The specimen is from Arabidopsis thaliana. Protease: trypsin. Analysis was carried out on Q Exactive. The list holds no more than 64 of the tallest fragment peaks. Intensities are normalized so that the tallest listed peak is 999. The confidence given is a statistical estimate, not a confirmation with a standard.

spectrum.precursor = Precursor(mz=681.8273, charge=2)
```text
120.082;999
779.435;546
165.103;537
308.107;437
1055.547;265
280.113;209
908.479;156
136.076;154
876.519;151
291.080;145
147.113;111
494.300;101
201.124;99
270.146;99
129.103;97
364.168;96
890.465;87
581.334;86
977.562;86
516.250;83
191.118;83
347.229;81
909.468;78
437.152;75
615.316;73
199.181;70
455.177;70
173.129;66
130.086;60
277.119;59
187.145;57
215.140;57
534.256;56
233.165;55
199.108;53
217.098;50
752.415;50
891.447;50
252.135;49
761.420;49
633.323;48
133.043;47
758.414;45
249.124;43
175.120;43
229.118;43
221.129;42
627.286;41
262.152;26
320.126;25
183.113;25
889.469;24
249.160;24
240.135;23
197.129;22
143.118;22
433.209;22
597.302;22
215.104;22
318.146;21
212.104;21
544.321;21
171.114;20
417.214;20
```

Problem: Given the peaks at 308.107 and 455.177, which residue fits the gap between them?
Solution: With a residue mass of 147.068, phenylalanine (F) matches the gap of 147.070.

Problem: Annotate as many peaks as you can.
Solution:
y1 +K	147.113
y3 +TV	347.229
y4 +F	494.300
y5 +S	581.334
y7 +PT	779.435
y8 +E	908.479
y9 +F	1055.547
b2 +FC[Carbamidomethyl]	308.107
b3 +F	455.177
y1-18	129.103
y1-17	130.086
y7-18	761.420
y8-18	890.465
y8-17	891.447
a2	280.113
int PT-28	171.114
int TV-28	173.129
int TV-18	183.113
int PT	199.108
int TV	201.124
int FT-28	221.129
int FT	249.124
int FE	277.119
int PTSF	433.209
int C[Carbamidomethyl]FE	437.152
int PTSFT	534.256
int PTSFTV	633.323
F immonium	120.082
C(cam) immonium	133.043

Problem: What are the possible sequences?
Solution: FC[Carbamidomethyl]FEPTSFTVK
Estimated confidence: very high, 99%